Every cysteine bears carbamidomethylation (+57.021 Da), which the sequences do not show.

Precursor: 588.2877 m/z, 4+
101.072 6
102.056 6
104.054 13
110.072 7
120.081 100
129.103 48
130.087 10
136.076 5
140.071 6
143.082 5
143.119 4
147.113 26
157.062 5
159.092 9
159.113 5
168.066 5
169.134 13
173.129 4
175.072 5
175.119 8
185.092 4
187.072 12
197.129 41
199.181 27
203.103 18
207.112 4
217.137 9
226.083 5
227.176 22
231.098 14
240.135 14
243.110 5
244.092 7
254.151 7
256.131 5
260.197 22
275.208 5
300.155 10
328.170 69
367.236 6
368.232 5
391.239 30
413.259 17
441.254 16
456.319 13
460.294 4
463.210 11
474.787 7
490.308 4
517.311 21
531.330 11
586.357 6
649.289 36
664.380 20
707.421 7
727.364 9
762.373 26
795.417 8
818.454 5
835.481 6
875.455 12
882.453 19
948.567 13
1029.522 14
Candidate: TEEKPAAFSSSSVFSMFGGGAKK
Probability correct: 90%
PTMs: none
Chemical formula: C104H160N26O34S
Calculated mass: 2349.1311 Da
Precursor mass error: -4.0 ppm
Backbone bonds with an ion: 10 of 22
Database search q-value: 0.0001
Taxon: Neurospora crassa
Stretches of unproven order: T1-E2, E3-A7, F8-V13, G19-A21
Peak assignments: 102.056 -> immonium E, 104.054 -> immonium M, 120.081 -> immonium F, 129.103 -> y1-H2O, 130.087 -> y1-NH3, 147.113 -> y1, 203.103 -> a2, 231.098 -> b2, 240.135 -> int PAA, 243.110 -> int GGGA, 275.208 -> y2, 368.232 -> int KPAA, 460.294 -> y5, 517.311 -> y6, 664.380 -> y7, 727.364 -> b7, 795.417 -> y8, 882.453 -> y9, 1029.522 -> y10

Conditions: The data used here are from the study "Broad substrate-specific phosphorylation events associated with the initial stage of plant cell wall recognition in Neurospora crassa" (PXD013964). Sample source (organism): Neurospora crassa. The sample: strain: FGSC 2489; genotype: wild type; medium: Vogel's salts, pre-grown on 2% sucrose; treatment: D-xylose; dose: 2 mM; time: 2 minute. For digestion, trypsin was used. The measurements were made on Q Exactive.